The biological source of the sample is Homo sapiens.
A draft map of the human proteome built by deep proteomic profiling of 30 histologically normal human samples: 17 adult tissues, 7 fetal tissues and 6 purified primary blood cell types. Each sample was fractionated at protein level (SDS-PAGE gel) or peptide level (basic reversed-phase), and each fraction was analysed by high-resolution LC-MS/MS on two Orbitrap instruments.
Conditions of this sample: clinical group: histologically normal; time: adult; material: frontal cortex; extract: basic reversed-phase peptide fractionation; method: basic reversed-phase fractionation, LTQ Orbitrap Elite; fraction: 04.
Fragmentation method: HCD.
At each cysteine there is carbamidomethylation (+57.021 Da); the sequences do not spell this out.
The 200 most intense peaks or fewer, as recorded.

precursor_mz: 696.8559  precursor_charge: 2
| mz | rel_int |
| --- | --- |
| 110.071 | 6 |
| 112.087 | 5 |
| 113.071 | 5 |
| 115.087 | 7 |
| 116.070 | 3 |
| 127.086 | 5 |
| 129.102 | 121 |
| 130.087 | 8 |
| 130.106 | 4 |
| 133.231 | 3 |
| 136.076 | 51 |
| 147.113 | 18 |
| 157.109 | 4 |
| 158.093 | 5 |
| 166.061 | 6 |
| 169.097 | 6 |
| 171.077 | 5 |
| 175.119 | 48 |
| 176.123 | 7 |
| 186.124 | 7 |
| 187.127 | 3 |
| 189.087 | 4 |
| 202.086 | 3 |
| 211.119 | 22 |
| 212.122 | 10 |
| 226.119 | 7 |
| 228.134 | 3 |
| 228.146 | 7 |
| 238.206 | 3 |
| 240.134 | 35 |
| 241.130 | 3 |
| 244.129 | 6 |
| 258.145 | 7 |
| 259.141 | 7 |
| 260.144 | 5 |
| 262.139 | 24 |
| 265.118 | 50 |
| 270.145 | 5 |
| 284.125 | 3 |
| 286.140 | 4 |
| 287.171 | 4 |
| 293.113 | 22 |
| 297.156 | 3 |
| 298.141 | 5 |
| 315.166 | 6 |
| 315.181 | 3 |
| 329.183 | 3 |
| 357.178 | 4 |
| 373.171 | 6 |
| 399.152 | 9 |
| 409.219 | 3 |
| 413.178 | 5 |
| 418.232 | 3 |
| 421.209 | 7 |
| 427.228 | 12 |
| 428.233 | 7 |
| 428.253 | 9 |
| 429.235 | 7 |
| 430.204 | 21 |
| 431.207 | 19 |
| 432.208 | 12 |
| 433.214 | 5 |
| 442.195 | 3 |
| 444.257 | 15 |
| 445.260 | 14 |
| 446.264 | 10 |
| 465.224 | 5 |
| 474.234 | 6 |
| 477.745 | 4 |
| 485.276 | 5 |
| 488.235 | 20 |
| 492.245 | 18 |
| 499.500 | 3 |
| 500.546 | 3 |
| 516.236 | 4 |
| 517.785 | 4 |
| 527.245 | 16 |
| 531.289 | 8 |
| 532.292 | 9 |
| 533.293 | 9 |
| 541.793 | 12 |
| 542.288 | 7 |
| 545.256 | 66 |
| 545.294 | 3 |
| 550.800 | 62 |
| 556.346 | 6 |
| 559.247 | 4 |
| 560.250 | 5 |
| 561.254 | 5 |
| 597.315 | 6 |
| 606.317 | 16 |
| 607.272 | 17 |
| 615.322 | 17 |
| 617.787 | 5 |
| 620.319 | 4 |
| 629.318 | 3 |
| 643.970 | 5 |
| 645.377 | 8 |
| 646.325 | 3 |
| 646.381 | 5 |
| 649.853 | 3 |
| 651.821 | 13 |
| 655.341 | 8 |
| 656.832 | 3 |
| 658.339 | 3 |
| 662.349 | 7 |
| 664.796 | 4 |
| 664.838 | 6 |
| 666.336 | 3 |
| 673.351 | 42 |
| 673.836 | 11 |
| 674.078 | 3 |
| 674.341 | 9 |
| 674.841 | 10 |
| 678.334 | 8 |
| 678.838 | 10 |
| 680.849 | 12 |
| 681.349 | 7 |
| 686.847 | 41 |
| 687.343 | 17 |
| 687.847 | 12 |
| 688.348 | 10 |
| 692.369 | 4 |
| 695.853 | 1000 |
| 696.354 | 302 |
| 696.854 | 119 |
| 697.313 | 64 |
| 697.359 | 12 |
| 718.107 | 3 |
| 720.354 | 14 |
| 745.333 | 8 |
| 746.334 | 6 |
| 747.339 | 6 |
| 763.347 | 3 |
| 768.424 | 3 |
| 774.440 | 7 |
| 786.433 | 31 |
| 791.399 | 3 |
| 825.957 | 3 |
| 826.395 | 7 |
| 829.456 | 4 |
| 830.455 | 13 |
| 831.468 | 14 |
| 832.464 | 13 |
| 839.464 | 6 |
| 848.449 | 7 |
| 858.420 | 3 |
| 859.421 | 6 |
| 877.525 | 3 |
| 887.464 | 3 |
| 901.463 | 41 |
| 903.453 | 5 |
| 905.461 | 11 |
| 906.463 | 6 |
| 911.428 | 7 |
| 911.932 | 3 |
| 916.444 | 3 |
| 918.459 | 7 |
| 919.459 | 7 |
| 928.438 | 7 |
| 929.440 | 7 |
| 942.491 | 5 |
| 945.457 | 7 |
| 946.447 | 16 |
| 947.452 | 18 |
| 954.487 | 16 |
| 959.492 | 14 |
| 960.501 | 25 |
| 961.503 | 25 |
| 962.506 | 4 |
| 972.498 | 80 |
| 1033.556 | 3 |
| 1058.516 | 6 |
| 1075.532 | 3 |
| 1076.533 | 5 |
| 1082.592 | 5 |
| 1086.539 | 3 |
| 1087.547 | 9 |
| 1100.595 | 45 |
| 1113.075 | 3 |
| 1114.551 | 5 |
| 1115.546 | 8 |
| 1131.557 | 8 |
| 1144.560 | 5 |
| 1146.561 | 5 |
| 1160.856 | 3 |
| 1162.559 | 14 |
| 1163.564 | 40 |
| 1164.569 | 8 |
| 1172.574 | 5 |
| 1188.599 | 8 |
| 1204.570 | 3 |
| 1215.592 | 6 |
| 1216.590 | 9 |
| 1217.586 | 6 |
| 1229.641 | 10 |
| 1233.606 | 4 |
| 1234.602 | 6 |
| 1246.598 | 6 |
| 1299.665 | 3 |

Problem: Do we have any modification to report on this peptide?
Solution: Nope.

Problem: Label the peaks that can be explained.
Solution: 129.102 y1-H2O; 130.087 y1-NH3; 130.106 y1-H2O isotope; 136.076 immonium Y; 147.113 y1; 186.124 internal KG; 240.134 internal EK-H2O; 244.129 y2-H2O; 258.145 internal EK; 262.139 y2; 265.118 a2; 284.125 internal GPE; 293.113 b2; 315.166 internal KAD; 329.183 internal EKA; 373.171 y3-H2O; 399.152 internal GPED; 421.209 b3; 428.253 internal KADI; 474.234 b4-H2O; 477.745 y9-H2O^2+; 488.235 y4; 492.245 b4; 527.245 y5-H2O; 541.793 y10-H2O^2+; 542.288 y10-NH3^2+; 545.256 y5; 550.800 y10^2+; 606.317 y11-H2O^2+; 607.272 b5; 615.322 y11^2+; 655.341 y6-H2O; 673.351 y6; 696.854 p^2+; 697.359 p^2+ isotope; 720.354 b6; 768.424 y7-H2O; 786.433 y7; 848.449 b7; 887.464 b8-H2O; 901.463 y8; 954.487 y9-H2O; 972.498 y9; 1082.592 y10-H2O; 1100.595 y10; 1114.551 b10-NH3; 1229.641 y11; 1246.598 b11

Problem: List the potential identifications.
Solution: YEKADIKGPEDK, secure, 99%

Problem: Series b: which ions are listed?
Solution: b2, b3, b4, b5, b6, b7 and b11.

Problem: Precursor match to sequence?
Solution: Computed m/z 696.8539, giving +2.9 ppm error.

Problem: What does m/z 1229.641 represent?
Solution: It is y11 at m/z 1229.641: the last 11 residues (EKADIKGPEDK), charge 1+.